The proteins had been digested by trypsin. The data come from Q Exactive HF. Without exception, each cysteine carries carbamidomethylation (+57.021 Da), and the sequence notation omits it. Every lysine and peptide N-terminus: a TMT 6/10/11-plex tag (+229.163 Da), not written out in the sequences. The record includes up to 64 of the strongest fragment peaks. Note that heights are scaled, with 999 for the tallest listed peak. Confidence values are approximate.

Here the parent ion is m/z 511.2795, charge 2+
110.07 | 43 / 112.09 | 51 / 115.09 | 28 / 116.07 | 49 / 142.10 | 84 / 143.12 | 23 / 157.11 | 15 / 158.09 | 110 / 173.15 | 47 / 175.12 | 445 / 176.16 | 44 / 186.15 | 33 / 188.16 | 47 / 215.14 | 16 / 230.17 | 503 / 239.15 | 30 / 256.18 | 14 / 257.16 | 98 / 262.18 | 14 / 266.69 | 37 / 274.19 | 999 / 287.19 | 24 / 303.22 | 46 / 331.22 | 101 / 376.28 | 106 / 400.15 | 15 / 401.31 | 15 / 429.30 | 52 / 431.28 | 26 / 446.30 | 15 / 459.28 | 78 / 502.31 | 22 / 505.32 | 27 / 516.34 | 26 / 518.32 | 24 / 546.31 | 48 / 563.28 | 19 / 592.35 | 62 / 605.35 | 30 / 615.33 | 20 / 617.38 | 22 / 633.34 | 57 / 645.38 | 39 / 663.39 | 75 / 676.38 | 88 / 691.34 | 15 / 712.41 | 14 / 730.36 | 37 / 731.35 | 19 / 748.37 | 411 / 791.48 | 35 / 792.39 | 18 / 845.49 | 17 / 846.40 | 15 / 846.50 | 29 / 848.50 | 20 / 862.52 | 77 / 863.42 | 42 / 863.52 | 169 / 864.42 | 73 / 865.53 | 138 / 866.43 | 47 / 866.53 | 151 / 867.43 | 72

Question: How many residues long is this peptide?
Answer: 7 residues long.

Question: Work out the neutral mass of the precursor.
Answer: Computed: 1020.544 Da. Method: (m/z − 1.00728) × 2.

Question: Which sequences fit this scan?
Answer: TQSSDVR - 99%

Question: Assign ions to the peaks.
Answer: immonium R-NH3 = 112.09, y1-H2O = 157.11, y1-NH3 = 158.09, y1 = 175.12, whole tag = 230.17, y2-H2O = 256.18, y2-NH3 = 257.16, y2 = 274.19, a1 = 303.22, b1 = 331.22, a2 = 431.28, b2 = 459.28, a3 = 518.32, b3 = 546.31, y5 = 563.28, a4 = 605.35, b4-H2O = 615.33, b4 = 633.34, y6 = 691.34, b5-H2O = 730.36, b5 = 748.37

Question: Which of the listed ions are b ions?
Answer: b1, b2, b3, b4 and b5.